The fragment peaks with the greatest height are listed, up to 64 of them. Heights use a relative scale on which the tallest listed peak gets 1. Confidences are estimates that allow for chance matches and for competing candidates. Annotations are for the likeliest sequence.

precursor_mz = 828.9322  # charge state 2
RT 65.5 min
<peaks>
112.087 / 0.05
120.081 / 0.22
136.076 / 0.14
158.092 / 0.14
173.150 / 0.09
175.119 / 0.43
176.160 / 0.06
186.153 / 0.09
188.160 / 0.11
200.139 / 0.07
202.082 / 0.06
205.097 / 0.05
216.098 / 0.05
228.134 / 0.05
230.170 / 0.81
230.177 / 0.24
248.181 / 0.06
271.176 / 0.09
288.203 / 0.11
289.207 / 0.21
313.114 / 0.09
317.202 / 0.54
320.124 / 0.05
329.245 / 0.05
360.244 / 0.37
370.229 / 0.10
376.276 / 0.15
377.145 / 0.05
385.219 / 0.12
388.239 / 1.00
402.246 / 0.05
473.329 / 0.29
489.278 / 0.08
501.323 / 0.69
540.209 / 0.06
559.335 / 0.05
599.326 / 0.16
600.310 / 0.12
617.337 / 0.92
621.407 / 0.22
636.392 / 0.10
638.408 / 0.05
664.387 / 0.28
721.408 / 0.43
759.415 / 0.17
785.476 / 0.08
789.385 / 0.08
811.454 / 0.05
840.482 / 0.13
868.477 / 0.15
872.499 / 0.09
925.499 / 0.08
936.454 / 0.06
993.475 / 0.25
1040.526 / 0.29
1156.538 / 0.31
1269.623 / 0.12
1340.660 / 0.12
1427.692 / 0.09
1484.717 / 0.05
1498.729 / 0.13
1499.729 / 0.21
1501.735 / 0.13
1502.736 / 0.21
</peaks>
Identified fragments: 175.119 y1 +R | 288.203 y2 +L | 402.246 y3 +N | 489.278 y4 +S | 617.337 y5 +Q | 789.385 y7 +GD | 936.454 y8 +F | 993.475 y9 +G | 1156.538 y10 +Y | 1269.623 y11 +I | 1340.660 y12 +A | 317.202 b1 +(tmt)-S | 388.239 b2 +A | 501.323 b3 +I | 664.387 b4 +Y | 721.408 b5 +G | 868.477 b6 +F | 925.499 b7 +G | 1040.526 b8 +D | 158.092 y1-17 | 271.176 y2-17 | 385.219 y3-17 | 599.326 y5-18 | 600.310 y5-17 | 370.229 b2-18 | 289.207 a1 | 360.244 a2 | 473.329 a3 | 636.392 a4 | 840.482 a6 | 200.139 internal NL-28 | 202.082 internal SN | 205.097 internal GF | 216.098 internal QS | 228.134 internal NL | 320.124 internal FGD | 377.145 internal GFGD | 112.087 immonium R-17 | 120.081 immonium F | 136.076 immonium Y | 230.170 intact tag
Candidates:
  (tmt)-SAIYGFGDQSNLR [99%]
Modified residues: a TMT 6/10/11-plex tag on the N-terminus; Monoisotopic mass: 1655.8470 Da; Error: +1.7 ppm; Protein match: Saccharopine dehydrogenase-like oxidoreductase (SCCPDH, Q8NBX0); Protein positions: 199-211; Taxon: Homo sapiens

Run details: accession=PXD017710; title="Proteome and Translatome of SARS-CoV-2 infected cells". The sample was taken from Homo sapiens. Recorded for this sample: run type: fraction series; material: cells; fraction: 4. Digested with trypsin. These are HCD spectra acquired on Q Exactive HF.